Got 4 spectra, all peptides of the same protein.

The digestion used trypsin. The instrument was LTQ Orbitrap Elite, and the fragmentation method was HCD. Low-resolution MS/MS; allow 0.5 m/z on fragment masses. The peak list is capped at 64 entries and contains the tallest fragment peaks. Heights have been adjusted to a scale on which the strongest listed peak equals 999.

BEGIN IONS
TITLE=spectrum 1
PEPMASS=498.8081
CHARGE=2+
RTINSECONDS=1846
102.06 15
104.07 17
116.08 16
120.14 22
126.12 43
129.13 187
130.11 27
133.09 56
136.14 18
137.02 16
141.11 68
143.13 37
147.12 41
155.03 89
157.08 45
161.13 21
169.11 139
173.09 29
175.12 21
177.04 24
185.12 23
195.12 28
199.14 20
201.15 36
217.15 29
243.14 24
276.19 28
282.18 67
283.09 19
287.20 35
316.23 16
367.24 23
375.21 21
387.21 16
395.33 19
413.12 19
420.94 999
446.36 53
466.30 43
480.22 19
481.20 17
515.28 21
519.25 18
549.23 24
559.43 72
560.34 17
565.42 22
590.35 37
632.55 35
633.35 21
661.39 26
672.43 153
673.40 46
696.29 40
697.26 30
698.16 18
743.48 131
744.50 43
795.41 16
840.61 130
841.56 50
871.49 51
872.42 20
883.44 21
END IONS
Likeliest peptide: GVPALIAVEK (99%)
Assignments: 147.12 (y1) | 276.19 (y2) | 375.21 (y3) | 446.36 (y4) | 559.43 (y5) | 672.43 (y6) | 743.48 (y7) | 840.61 (y8) | 420.94 (y8++) | 157.08 (b2) | 129.13 (a2 or y1-H2O) | 560.34 (y5 isotope) | 673.40 (y6 isotope) | 744.50 (y7 isotope) | 841.56 (y8 isotope)

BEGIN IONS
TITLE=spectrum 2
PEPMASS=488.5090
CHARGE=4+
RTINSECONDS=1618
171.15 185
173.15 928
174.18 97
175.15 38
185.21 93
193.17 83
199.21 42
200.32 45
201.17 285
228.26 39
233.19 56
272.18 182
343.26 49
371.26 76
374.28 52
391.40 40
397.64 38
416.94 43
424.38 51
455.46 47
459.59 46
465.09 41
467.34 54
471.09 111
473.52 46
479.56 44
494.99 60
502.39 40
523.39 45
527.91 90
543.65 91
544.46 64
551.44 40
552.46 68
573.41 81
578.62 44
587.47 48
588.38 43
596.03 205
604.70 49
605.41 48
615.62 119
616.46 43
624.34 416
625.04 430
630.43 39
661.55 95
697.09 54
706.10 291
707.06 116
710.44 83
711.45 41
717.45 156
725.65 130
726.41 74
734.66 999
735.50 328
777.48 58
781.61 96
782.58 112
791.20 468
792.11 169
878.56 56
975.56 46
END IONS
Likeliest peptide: TVAVIGYGSQGHAHAQNLK (99%)
Assignments: 374.28 (y3) | 502.39 (y4) | 573.41 (y5) | 710.44 (y6) | 781.61 (y7) | 975.56 (y9) | 552.46 (y10++) | 596.03 (y11++) | 624.34 (y12++) | 706.10 (y13++) | 471.09 (y13+++) | 734.66 (y14++) | 791.20 (y15++) | 527.91 (y15+++) | 201.17 (b2) | 272.18 (b3) | 371.26 (b4) | 523.39 (b6-H2O) | 173.15 (a2) | 725.65 (b15++ or y14-H2O++) | 711.45 (y6 isotope)

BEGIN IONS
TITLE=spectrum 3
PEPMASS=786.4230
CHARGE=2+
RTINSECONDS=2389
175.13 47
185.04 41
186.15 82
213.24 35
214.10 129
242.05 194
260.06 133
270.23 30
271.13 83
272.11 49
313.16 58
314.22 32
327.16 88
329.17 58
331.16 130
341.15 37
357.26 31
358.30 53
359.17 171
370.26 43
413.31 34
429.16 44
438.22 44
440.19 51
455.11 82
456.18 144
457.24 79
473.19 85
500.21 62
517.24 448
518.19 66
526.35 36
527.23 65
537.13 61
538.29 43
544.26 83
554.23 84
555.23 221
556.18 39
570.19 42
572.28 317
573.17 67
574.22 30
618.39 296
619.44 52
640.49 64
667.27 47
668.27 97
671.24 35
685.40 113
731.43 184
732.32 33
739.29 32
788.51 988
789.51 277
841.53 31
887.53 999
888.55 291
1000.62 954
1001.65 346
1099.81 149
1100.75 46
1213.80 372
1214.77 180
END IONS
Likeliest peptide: DSGVNVIVGLTPSSAR (99%)
Assignments: 517.24 (y5) | 618.39 (y6) | 731.43 (y7) | 788.51 (y8) | 887.53 (y9) | 1000.62 (y10) | 1099.81 (y11) | 1213.80 (y12) | 260.06 (b3) | 359.17 (b4) | 473.19 (b5) | 572.28 (b6) | 685.40 (b7) | 841.53 (b9) | 500.21 (y5-NH3) | 185.04 (b2-H2O) | 242.05 (b3-H2O) | 341.15 (b4-H2O) | 455.11 (b5-H2O) | 456.18 (b5-NH3) | 554.23 (b6-H2O) | 555.23 (b6-NH3) | 668.27 (b7-NH3) | 331.16 (a4) | 544.26 (a6) | 518.19 (y5 isotope) | 556.18 (b6-NH3 isotope) | 573.17 (b6 isotope) | 619.44 (y6 isotope) | 732.32 (y7 isotope) | 789.51 (y8 isotope) | 888.55 (y9 isotope) | 1001.65 (y10 isotope) | 1100.75 (y11 isotope) | 1214.77 (y12 isotope)

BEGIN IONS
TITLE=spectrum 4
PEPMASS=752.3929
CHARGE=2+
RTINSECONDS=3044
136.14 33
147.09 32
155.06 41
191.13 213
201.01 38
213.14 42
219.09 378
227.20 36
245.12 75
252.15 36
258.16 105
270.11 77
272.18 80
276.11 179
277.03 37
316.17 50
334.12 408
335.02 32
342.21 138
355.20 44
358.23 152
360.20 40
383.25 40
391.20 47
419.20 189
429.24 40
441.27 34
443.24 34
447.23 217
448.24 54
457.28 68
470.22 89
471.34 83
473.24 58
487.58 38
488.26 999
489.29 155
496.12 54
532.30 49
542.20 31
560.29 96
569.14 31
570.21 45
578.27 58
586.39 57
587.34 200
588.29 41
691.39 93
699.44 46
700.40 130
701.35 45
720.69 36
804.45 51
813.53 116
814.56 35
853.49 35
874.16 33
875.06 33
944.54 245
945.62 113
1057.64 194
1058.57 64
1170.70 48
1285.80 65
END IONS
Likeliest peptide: M(ox)ADIIMILVPDEK (99%)
Assignments: 147.09 (y1) | 276.11 (y2) | 391.20 (y3) | 488.26 (y4) | 587.34 (y5) | 700.40 (y6) | 813.53 (y7) | 944.54 (y8) | 1057.64 (y9) | 1170.70 (y10) | 1285.80 (y11) | 219.09 (b2) | 334.12 (b3) | 447.23 (b4) | 560.29 (b5) | 691.39 (b6) | 804.45 (b7) | 258.16 (y2-H2O) | 470.22 (y4-H2O) | 570.21 (y5-NH3) | 201.01 (b2-H2O) | 316.17 (b3-H2O) | 429.24 (b4-H2O) | 542.20 (b5-H2O) | 191.13 (a2) | 419.20 (a4) | 532.30 (a5) | 448.24 (b4 isotope) | 489.29 (y4 isotope) | 588.29 (y5 isotope) | 701.35 (y6 isotope) | 814.56 (y7 isotope) | 945.62 (y8 isotope) | 1058.57 (y9 isotope)

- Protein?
  Ketol-acid reductoisomerase (NADP(+)) (ilvC, B8I1T8, Ruminiclostridium cellulolyticum).

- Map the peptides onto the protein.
  TVAVIGYGSQGHAHAQNLK (19-37), DSGVNVIVGLTPSSAR (38-53), MADIIMILVPDEK (73-85), GVPALIAVEK (146-155).

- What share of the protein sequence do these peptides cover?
  covered=58; length=331 residues; coverage=18%